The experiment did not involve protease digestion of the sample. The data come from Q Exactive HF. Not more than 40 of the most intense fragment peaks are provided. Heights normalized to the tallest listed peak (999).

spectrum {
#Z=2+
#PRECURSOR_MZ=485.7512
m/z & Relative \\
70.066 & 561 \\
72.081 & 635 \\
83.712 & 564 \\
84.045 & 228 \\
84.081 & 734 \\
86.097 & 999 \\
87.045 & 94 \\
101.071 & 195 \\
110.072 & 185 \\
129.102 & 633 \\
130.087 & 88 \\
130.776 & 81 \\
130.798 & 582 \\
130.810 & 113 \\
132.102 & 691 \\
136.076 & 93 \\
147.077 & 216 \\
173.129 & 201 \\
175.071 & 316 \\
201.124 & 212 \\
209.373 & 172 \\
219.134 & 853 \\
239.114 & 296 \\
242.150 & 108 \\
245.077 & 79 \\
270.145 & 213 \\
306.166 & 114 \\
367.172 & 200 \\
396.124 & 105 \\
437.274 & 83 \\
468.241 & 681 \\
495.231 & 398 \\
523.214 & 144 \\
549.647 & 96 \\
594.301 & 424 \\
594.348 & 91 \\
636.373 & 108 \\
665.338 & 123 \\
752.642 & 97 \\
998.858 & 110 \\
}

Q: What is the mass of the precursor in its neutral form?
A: 969.488 Da, obtained as 2 × (m/z − 1.00728).

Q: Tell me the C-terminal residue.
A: That is leucine or isoleucine (L/I).

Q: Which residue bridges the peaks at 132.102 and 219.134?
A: Taking the difference yields 87.032, in agreement with serine (S), residue mass 87.032.

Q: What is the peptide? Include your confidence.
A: THQQVASSL
Confidence: almost certain, 99%
Also possible: none close

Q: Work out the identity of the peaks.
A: immonium V (72.081); immonium Q-NH3 (84.045); immonium L/I (86.097); immonium Q (101.071); immonium H (110.072); y1 (132.102); internal SS-CO (147.077); internal SS (175.071); y2-H2O (201.124); y2 (219.134); b2 (239.114); y3 (306.166); b3 (367.172); b4 (495.231); b5 (594.301); b6 (665.338)

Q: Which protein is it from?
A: Tetraspanin-32 (TSPAN32, Q96QS1), residues 193 to 201.

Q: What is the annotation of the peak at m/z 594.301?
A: m/z 594.301 is assigned as b5, that is, the first 5 residues (THQQV), charge 1+.

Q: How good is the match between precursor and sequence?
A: Computed m/z 485.7513, giving -0.1 ppm error.

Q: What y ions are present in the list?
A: y1, y2 and y3.